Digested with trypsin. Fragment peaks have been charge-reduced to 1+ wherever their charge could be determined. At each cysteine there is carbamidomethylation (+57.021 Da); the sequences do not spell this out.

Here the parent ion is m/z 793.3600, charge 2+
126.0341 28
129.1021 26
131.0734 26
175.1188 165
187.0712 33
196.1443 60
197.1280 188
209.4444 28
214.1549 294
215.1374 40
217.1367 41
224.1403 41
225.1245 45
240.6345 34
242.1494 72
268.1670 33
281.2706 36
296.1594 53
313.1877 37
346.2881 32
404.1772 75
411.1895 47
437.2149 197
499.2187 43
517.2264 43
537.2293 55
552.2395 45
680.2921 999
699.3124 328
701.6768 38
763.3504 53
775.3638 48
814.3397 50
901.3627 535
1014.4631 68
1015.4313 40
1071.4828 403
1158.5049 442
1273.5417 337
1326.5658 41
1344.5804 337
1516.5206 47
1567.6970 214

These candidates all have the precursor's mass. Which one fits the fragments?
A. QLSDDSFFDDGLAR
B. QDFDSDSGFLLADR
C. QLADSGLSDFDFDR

C. Matched b and y ions per candidate: 3 for A, 1 for B and 13 for C.

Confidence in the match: very strong
Ion assignments: y7 901.3627, y10 1158.5049, y9 1071.4828, y12 1344.5804, y11 1273.5417, y5 699.3124, a2 214.1549, y3 437.2149, y1 175.1188, b2 242.1494, y8 1014.4631, b3-NH3 296.1594, y6 814.3397, b4-NH3 411.1895, b2-NH3 225.1245, y4 552.2395, y8-NH3(2+) 499.2187, b2-H2O 224.1403, y12-H2O 1326.5658, b3 313.1877, internal AD 187.0712